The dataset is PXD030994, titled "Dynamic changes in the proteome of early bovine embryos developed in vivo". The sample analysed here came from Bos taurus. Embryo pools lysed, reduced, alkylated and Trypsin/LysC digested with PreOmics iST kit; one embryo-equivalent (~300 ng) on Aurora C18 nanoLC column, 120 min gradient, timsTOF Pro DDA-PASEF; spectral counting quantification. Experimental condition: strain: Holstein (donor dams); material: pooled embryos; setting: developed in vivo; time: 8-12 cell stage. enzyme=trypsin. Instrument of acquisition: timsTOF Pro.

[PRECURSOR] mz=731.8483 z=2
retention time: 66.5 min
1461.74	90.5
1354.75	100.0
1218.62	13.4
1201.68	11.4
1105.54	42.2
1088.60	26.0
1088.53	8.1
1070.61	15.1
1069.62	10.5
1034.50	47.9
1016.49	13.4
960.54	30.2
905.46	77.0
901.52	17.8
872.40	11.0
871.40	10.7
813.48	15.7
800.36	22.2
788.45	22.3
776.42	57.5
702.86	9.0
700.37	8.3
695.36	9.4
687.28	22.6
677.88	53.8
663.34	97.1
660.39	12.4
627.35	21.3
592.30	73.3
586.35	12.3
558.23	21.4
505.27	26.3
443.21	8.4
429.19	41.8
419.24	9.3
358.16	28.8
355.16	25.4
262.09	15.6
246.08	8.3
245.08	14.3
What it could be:
#1 DELAEELASSVSGR (prob. 0.99)
PTMs: none
Calculated mass: 1461.6947 Da
Precursor mass error: -8.7 ppm
Bond coverage: 8 of 13
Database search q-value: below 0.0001
Taxon: Bos taurus
Observed mass: 1461.682 Da
Fragment annotation: 663.34 y7 | 905.46 y9 | 592.30 y6 | 776.42 y8 | 1034.50 y10 | 1105.54 y11 | 429.19 b4 | 358.16 b3 | 505.27 y5 | 687.28 b6 | 800.36 b7 | 558.23 b5 | 245.08 b2 | 1016.49 y10-18 | 1218.62 y12 | 872.40 b8 isotope | 871.40 b8 | 443.21 internal-ELAE